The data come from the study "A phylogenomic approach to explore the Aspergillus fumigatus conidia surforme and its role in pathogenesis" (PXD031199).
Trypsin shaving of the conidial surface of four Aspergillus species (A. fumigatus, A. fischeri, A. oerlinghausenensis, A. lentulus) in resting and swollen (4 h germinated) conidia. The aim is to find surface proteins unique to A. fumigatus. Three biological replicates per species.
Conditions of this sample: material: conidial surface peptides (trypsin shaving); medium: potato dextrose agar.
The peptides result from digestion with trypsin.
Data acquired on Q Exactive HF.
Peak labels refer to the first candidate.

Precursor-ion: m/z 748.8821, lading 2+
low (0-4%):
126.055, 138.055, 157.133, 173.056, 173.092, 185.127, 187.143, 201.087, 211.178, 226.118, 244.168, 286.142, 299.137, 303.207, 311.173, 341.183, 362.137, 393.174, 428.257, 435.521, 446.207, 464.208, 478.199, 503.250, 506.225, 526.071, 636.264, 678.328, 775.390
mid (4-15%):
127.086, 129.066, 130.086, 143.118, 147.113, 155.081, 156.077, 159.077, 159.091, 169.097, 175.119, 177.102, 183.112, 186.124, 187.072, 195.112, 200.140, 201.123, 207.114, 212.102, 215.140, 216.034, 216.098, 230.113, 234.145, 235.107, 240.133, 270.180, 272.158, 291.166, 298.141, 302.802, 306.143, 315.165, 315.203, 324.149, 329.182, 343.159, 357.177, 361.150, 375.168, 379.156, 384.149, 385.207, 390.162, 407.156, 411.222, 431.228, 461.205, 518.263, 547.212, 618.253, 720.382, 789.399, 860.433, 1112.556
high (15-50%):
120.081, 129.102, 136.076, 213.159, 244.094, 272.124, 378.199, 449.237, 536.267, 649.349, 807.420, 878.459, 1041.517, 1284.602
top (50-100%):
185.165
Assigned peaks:
147.113 y(1)
234.145 y(2)
291.166 y(3)
378.199 y(4)
449.237 y(5)
536.267 y(6)
649.349 y(7)
720.382 y(8)
807.420 y(9)
878.459 y(10)
1041.517 y(11)
1112.556 y(12)
1284.602 y(14)
213.159 b(2)
270.180 b(3)
385.207 b(4)
129.102 y(1)-H2O
130.086 y(1)-NH3
431.228 y(5)-H2O
518.263 y(6)-H2O
789.399 y(9)-H2O
185.165 a(2)
157.133 AI-CO internal
159.077 AS internal
173.056 GD internal
183.112 IS-H2O internal
185.127 AI internal
187.072 DA internal
201.123 IS internal
207.114 AY-CO internal
212.102 ASA-H2O internal
216.098 ASG internal
230.113 ASA internal
235.107 AY internal
244.094 GDA internal
272.124 VGD internal
272.158 SAI internal
306.143 AYA internal
343.159 VGDA internal
393.174 AYAS internal
407.156 GDAY internal
136.076 Y immonium
Peptide call: IVGDAYASAISASGSK [secure, 99%]
Modifications: none
Molecular formula: C64H105N17O24
Error: -1.5 ppm
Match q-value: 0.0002